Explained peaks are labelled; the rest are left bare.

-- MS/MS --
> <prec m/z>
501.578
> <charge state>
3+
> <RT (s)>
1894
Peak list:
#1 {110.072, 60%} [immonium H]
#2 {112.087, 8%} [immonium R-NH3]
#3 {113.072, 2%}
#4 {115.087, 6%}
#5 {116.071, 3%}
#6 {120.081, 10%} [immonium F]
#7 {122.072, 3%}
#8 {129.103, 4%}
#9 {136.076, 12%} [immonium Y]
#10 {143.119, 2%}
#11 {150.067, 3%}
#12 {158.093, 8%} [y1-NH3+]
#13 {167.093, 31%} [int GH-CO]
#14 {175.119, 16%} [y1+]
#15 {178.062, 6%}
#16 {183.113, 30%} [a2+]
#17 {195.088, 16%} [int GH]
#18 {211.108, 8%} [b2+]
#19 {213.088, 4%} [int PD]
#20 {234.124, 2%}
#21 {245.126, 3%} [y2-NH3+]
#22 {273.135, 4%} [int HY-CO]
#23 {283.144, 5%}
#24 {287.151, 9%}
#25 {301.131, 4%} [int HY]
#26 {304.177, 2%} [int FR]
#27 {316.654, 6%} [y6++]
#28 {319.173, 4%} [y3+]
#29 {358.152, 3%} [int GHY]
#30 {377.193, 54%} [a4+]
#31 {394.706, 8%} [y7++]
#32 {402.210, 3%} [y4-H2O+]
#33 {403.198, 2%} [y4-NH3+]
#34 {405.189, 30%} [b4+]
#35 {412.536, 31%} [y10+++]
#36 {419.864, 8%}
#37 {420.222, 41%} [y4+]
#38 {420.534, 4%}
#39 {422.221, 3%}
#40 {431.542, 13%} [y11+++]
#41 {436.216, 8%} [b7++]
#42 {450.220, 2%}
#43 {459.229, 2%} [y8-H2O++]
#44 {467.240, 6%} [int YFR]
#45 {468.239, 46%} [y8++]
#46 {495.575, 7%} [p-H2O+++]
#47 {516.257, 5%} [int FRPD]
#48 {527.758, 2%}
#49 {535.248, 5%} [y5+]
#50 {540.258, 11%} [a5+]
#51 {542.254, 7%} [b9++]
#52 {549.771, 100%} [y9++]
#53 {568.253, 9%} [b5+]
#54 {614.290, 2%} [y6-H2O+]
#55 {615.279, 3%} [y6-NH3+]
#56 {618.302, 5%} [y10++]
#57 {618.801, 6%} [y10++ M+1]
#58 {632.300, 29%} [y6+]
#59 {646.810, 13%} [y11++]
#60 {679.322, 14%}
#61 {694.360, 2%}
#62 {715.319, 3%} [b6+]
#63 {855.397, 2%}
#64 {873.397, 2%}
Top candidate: [Gln->pyro-Glu]-QVGHYFRPDTGSR 99%
Modified residues: cyclisation to pyroglutamate on the N-terminus
Calculated mass: 1501.7062 Da
Backbone bonds with an ion: 10 of 12
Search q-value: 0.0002
Stretches of unproven order: Q1-V2, G11-S12

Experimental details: Sample species: Sus scrofa domesticus. Conditions of this sample: material: decellularized heart extracellular matrix hydrogel. The protein sample was treated with trypsin for digestion. Acquisition: HCD on Q Exactive HF.